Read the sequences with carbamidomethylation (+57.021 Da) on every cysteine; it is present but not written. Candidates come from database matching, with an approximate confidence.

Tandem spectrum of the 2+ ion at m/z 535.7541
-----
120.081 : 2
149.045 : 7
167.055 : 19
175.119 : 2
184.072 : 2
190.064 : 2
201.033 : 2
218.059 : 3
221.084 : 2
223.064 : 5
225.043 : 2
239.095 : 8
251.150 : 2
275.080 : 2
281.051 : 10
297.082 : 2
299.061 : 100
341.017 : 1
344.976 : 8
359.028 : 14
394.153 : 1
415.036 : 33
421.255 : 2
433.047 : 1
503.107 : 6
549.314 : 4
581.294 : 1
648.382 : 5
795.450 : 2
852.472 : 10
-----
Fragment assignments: 581.294 y5, 120.081 imm(F)
Proposed peptide: GGMMLFEASK
Match probability: 0.60
Measured neutral mass: 1069.494 Da
Looks chimeric with: GCGFVQFVR [z=2] - 175.119 y1, 218.059 b2, 275.080 b3, 421.255 y3, 549.314 y4, 648.382 y5, 795.450 y6, 852.472 y7

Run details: The biological material was derived from Phaffia rhodozyma. Sample conditions: strain: CBS 6938; genotype: wild type; material: cells; time: 12 h culture; extract: K-ε-GG ubiquitin remnant peptide enrichment. For digestion, trypsin was used. Spectra were recorded on Q Exactive HF-X using HCD fragmentation.